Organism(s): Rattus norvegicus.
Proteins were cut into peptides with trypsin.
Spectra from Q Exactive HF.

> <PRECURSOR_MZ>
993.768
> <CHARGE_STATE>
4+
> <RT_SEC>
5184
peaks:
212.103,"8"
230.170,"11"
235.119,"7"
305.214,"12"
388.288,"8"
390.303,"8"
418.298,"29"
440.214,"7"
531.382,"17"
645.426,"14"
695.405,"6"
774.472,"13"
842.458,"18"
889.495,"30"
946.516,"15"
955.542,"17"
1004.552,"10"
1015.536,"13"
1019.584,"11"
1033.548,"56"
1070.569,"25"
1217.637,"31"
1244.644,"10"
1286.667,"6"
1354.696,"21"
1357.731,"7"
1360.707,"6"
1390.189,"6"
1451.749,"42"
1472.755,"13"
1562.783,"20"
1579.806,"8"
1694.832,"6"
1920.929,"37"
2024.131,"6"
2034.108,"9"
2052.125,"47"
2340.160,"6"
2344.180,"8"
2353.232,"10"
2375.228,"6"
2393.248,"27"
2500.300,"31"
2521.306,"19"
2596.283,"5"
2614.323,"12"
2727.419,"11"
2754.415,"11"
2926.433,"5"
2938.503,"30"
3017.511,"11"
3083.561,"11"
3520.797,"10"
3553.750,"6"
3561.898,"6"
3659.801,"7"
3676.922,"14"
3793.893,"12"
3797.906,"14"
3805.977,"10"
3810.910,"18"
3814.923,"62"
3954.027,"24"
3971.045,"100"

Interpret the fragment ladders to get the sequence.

The precursor is at m/z 993.768, its charge is 4+, and its neutral mass is 3971.043 Da.

y series from the C-terminal end, starting value H2O + H+ (19.018):
y? 842.458: +823.440 = a gap, not read here
y? 955.542: +113.084 = L/I
y? 1070.569: +115.027 = D
y? 1217.637: +147.068 = F
y? 1354.696: +137.059 = H
y? 1451.749: +97.053 = P
y? 1579.806: +128.057 = Q
y? 1694.832: +115.026 = D
y? 1920.929: +226.097 = a gap consistent with E + P
y? 2353.232: +432.303 = K(+304.21)
y? 2500.300: +147.068 = F
y? 3083.561: +583.261 = a gap, not read here
Intact peptide (MH+) less the final y ion: 888.49 = a gap, not read here

The b ions, taken from the N-terminus, build up from a proton (1.007):
b1 418.298: +417.291 = L/I with the terminal +304.21
b2 531.382: +113.084 = L/I
b3 645.426: +114.044 = N
b4 774.472: +129.046 = E
b5 889.495: +115.023 = D
b6 946.516: +57.021 = G
b7 1033.548: +87.032 = S
b9 1244.644: +211.096 = a gap consistent with N + P
b10 1357.731: +113.087 = L/I
b11 1472.755: +115.024 = D
b13 2052.125: +579.370 = a gap consistent with F + K(+304.21)
b? 2393.248: +341.123 = a gap, not read here
b? 2521.306: +128.058 = Q
b? 3017.511: +496.205 = a gap, not read here

Reading, N- to C-terminus: [TMTpro]-LLNEDGS<gap 211.096>LDFK[TMTpro]<gap 226.097>DQPHFDL<gap 823.440> (unresolved stretches are given as masses). L stands for leucine or isoleucine, which have the same mass.

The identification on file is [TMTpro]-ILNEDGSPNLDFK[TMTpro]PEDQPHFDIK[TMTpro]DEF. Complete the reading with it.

211.096: PN, 211.096 by calculation
226.097: PE, 226.095 by calculation
823.440: K[TMTpro]DEF, 823.440 by calculation
Peptide mass: 3971.041 Da (calculated).

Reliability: firm
Peak assignments: 842.458 y4, 955.542 y5, 1070.569 y6, 1217.637 y7, 1354.696 y8, 1451.749 y9, 1579.806 y10, 1694.832 y11, 1920.929 y13, 2353.232 y14, 2500.300 y15, 3083.561 y21, 418.298 b1, 531.382 b2, 645.426 b3, 774.472 b4, 889.495 b5, 946.516 b6, 1033.548 b7, 1244.644 b9, 1357.731 b10, 1472.755 b11, 2052.125 b13, 2393.248 b16, 2521.306 b17, 3017.511 b21, 1562.783 y10-NH3, 1015.536 b7-H2O, 2034.108 b13-H2O, 2375.228 b16-H2O, 390.303 a1, 2024.131 a13, 212.103 internal-PN, 235.119 internal-PH, 440.214 internal-PNLD, 695.405 internal-DFK[TMTpro], 1019.584 internal-PNLDFK[TMTpro], 305.214 whole tag